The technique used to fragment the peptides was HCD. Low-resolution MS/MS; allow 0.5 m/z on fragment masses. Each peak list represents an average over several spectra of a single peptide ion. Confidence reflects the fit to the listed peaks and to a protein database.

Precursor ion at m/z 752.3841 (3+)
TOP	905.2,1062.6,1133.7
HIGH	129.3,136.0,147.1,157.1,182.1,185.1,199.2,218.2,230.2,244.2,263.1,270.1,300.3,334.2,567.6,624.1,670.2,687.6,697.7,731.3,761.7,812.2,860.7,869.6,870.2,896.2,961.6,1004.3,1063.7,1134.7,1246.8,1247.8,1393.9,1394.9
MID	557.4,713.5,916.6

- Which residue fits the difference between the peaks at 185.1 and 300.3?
  Taking the difference yields 115.2, in agreement with aspartate (D), residue mass 115.0.

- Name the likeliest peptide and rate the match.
  LADM(ox)ADTQFIATTFRPEIAK (prob. 99%)

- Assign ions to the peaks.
  1133.7 (y10); 905.2 (y16²⁺); 1062.6 (y9); 812.2 (y14²⁺); 1134.7 (y10 13C); 1246.8 (y11); 697.7 (y12²⁺); 869.6 (y15²⁺); 860.7 (y7); 961.6 (y8); 157.1 (a2); 1393.9 (y12); 300.3 (b3); 761.7 (y13²⁺); 567.6 (y10²⁺); 185.1 (b2); 1063.7 (y9 13C); 896.2 (y16-H2O²⁺); 1247.8 (y11 13C); 147.1 (y1); 624.1 (y11²⁺); 1394.9 (y12 13C); 218.2 (y2); 557.4 (y5); 713.5 (y6)